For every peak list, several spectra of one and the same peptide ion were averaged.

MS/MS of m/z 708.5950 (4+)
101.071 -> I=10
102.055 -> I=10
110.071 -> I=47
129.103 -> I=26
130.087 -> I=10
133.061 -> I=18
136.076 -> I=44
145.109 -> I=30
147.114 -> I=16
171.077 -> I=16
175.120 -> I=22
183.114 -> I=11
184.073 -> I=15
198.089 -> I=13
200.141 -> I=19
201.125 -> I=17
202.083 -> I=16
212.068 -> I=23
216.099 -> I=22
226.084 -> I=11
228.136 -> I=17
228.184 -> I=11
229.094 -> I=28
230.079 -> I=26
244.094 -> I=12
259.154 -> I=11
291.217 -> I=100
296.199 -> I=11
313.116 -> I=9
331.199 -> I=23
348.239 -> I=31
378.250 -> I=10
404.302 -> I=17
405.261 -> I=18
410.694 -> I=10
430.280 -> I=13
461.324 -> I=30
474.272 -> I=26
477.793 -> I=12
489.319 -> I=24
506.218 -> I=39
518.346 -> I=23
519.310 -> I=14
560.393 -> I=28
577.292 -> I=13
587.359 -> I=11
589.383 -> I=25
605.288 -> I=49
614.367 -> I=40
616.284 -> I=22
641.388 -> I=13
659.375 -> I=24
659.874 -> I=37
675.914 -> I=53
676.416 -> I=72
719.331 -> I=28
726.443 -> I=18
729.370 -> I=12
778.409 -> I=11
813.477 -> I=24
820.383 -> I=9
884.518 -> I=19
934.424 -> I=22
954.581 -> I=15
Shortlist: {"[iTRAQ4plex]-SC[Carbamidomethyl]NVNTNINDNENSNLASHANIK[iTRAQ4plex]": "99%"}
PTMs: an iTRAQ 4-plex tag on the N-terminus, carbamidomethylation on C2 and an iTRAQ 4-plex tag on K23
Monoisotopic mass: 2830.3508 Da
Intensity explained: 33%
Cleavages seen: 13 of 22
Stretches of unproven order: S1-N3, I8-D10, N11-L16
Fragment matches:
102.055  E immonium
110.071  H immonium
145.109  intact tag
291.217  y1+
404.302  y2+
506.218  b3+
518.346  y3+
577.292  a4+
589.383  y4+
605.288  b4+
719.331  b5+
726.443  y5+
778.409  y13++
813.477  y6+
820.383  b6+
884.518  y7+
934.424  b7+

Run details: Species: Plasmodium falciparum. Which fragmentation method? HCD.